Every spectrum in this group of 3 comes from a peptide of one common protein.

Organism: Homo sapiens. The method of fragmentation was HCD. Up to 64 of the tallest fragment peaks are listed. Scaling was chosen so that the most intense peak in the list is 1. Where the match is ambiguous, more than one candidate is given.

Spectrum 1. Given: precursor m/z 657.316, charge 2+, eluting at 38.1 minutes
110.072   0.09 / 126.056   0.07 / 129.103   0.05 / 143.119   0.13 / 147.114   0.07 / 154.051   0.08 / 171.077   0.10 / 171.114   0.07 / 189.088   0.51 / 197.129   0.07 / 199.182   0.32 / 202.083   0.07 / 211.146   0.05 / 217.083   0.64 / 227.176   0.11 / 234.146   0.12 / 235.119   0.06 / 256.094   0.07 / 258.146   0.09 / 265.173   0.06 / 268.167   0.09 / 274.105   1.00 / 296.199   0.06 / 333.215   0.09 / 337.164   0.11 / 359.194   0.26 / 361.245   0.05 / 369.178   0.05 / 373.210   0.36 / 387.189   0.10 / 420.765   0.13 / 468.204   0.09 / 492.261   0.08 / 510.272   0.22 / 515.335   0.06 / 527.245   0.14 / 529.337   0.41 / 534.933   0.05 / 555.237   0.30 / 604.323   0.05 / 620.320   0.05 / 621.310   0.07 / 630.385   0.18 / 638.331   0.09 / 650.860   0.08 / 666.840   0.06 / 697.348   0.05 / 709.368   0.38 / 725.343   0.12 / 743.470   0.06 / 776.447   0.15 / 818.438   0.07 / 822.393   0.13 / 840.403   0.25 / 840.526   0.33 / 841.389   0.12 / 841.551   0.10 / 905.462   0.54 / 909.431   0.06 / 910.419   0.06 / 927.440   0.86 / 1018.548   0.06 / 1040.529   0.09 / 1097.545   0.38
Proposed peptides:
#1 SEGLSMAQHPGLS [99%]
Ions assigned:
110.072   0.09 "imm. H" / 126.056   0.07 "none" / 129.103   0.05 "none" / 143.119   0.13 "internal-GL-CO" / 147.114   0.07 "none" / 154.051   0.08 "none" / 171.077   0.10 "none" / 171.114   0.07 "internal-GL" / 189.088   0.51 "a2" / 197.129   0.07 "none" / 199.182   0.32 "none" / 202.083   0.07 "none" / 211.146   0.05 "none" / 217.083   0.64 "b2" / 227.176   0.11 "none" / 234.146   0.12 "none" / 235.119   0.06 "internal-HP" / 256.094   0.07 "b3-H2O" / 258.146   0.09 "y3-H2O" / 265.173   0.06 "none" / 268.167   0.09 "internal-PGL" / 274.105   1.00 "b3" / 296.199   0.06 "none" / 333.215   0.09 "none" / 337.164   0.11 "internal-AQH" / 359.194   0.26 "a4" / 361.245   0.05 "none" / 369.178   0.05 "b4-H2O" / 373.210   0.36 "y4" / 387.189   0.10 "b4" / 420.765   0.13 "none" / 468.204   0.09 "internal-MAQH" / 492.261   0.08 "y5-H2O" / 510.272   0.22 "y5" / 515.335   0.06 "none" / 527.245   0.14 "none" / 529.337   0.41 "none" / 534.933   0.05 "none" / 555.237   0.30 "none" / 604.323   0.05 "none" / 620.320   0.05 "y6-H2O" / 621.310   0.07 "none" / 630.385   0.18 "none" / 638.331   0.09 "y6" / 650.860   0.08 "none" / 666.840   0.06 "none" / 697.348   0.05 "none" / 709.368   0.38 "y7" / 725.343   0.12 "none" / 743.470   0.06 "none" / 776.447   0.15 "none" / 818.438   0.07 "none" / 822.393   0.13 "y8-H2O" / 840.403   0.25 "y8" / 840.526   0.33 "none" / 841.389   0.12 "none" / 841.551   0.10 "none" / 905.462   0.54 "none" / 909.431   0.06 "y9-H2O" / 910.419   0.06 "y9-NH3" / 927.440   0.86 "y9" / 1018.548   0.06 "none" / 1040.529   0.09 "y10" / 1097.545   0.38 "y11"

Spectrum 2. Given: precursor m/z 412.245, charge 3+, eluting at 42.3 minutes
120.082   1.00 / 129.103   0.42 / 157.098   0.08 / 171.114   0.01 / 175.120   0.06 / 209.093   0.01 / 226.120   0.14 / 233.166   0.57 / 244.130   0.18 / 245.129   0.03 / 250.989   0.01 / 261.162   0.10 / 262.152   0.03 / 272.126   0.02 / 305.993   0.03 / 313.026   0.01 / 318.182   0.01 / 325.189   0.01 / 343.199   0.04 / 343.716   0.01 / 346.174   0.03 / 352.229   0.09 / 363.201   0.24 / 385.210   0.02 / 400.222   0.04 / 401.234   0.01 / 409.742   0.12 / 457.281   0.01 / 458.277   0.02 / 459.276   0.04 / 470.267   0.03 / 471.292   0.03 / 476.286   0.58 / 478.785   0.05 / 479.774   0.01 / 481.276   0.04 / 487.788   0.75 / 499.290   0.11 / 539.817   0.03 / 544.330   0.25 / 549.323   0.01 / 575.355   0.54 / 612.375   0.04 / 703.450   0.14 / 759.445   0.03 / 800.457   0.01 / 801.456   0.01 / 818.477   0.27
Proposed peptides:
#1 FLGVDKVITSR [99%]
Ions assigned:
120.082   1.00 "imm. F" / 129.103   0.42 "internal-GV-CO" / 157.098   0.08 "internal-GV" / 171.114   0.01 "internal-LG" / 175.120   0.06 "y1" / 209.093   0.01 "none" / 226.120   0.14 "none" / 233.166   0.57 "a2" / 244.130   0.18 "internal-DK" / 245.129   0.03 "none" / 250.989   0.01 "none" / 261.162   0.10 "b2" / 262.152   0.03 "y2" / 272.126   0.02 "internal-GVD" / 305.993   0.03 "none" / 313.026   0.01 "none" / 318.182   0.01 "b3" / 325.189   0.01 "none" / 343.199   0.04 "internal-VDK" / 343.716   0.01 "y6-NH3²⁺" / 346.174   0.03 "y3-NH3" / 352.229   0.09 "y6²⁺" / 363.201   0.24 "y3" / 385.210   0.02 "internal-LGVD" / 400.222   0.04 "internal-GVDK" / 401.234   0.01 "none" / 409.742   0.12 "y7²⁺" / 457.281   0.01 "none" / 458.277   0.02 "y4-H2O" / 459.276   0.04 "y8²⁺" / 470.267   0.03 "none" / 471.292   0.03 "none" / 476.286   0.58 "y4" / 478.785   0.05 "none" / 479.774   0.01 "none" / 481.276   0.04 "none" / 487.788   0.75 "y9²⁺" / 499.290   0.11 "none" / 539.817   0.03 "none" / 544.330   0.25 "y10²⁺" / 549.323   0.01 "none" / 575.355   0.54 "y5" / 612.375   0.04 "none" / 703.450   0.14 "y6" / 759.445   0.03 "b7" / 800.457   0.01 "none" / 801.456   0.01 "y7-NH3" / 818.477   0.27 "y7"

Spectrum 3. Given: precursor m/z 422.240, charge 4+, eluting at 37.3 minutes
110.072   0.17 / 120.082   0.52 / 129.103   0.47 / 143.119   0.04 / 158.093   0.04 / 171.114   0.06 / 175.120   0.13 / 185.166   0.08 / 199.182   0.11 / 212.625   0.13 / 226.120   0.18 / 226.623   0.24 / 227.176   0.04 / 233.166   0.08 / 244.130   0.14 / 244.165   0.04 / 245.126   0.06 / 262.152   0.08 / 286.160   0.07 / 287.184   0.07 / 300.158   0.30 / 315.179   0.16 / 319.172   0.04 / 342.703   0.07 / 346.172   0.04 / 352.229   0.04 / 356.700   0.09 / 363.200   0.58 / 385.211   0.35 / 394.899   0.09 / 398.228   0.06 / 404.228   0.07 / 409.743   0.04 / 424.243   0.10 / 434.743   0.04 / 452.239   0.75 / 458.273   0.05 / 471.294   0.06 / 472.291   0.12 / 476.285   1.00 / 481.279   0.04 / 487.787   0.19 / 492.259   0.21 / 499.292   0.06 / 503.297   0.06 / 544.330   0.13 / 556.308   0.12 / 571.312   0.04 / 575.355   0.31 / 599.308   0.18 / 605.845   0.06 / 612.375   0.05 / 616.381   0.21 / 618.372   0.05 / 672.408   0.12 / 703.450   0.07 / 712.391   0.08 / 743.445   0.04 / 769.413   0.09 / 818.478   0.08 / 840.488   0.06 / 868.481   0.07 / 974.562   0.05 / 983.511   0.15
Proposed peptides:
#1 RSAHFLGVDKVITSR [90%]
Ions assigned:
110.072   0.17 "imm. H" / 120.082   0.52 "imm. F" / 129.103   0.47 "none" / 143.119   0.04 "internal-LG-CO" / 158.093   0.04 "b3²⁺" / 171.114   0.06 "internal-LG" / 175.120   0.13 "y1" / 185.166   0.08 "none" / 199.182   0.11 "none" / 212.625   0.13 "none" / 226.120   0.18 "none" / 226.623   0.24 "b4²⁺" / 227.176   0.04 "none" / 233.166   0.08 "none" / 244.130   0.14 "internal-DK" / 244.165   0.04 "none" / 245.126   0.06 "y2-NH3" / 262.152   0.08 "y2" / 286.160   0.07 "none" / 287.184   0.07 "a3" / 300.158   0.30 "b5²⁺" / 315.179   0.16 "b3" / 319.172   0.04 "none" / 342.703   0.07 "none" / 346.172   0.04 "y3-NH3" / 352.229   0.04 "y6²⁺" / 356.700   0.09 "b6²⁺" / 363.200   0.58 "y3" / 385.211   0.35 "b7²⁺" / 394.899   0.09 "none" / 398.228   0.06 "none" / 404.228   0.07 "b11³⁺" / 409.743   0.04 "y7²⁺" / 424.243   0.10 "a4" / 434.743   0.04 "b8²⁺" / 452.239   0.75 "b4" / 458.273   0.05 "y4-H2O" / 471.294   0.06 "none" / 472.291   0.12 "none" / 476.285   1.00 "y4" / 481.279   0.04 "none" / 487.787   0.19 "y9²⁺" / 492.259   0.21 "b9²⁺" / 499.292   0.06 "none" / 503.297   0.06 "none" / 544.330   0.13 "y10²⁺" / 556.308   0.12 "b10²⁺" / 571.312   0.04 "a5" / 575.355   0.31 "y5" / 599.308   0.18 "b5" / 605.845   0.06 "b11²⁺" / 612.375   0.05 "none" / 616.381   0.21 "none" / 618.372   0.05 "none" / 672.408   0.12 "none" / 703.450   0.07 "y6" / 712.391   0.08 "b6" / 743.445   0.04 "none" / 769.413   0.09 "b7" / 818.478   0.08 "y7" / 840.488   0.06 "a8" / 868.481   0.07 "b8" / 974.562   0.05 "y9" / 983.511   0.15 "b9"

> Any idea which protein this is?
rRNA methyltransferase 1, mitochondrial (MRM1, Q6IN84).

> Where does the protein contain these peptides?
RSAHFLGVDKVITSR (164-178), FLGVDKVITSR (168-178), SEGLSMAQHPGLS (330-342).

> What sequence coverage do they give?
Residues covered: 28; residues in the protein: 353; coverage: 8%.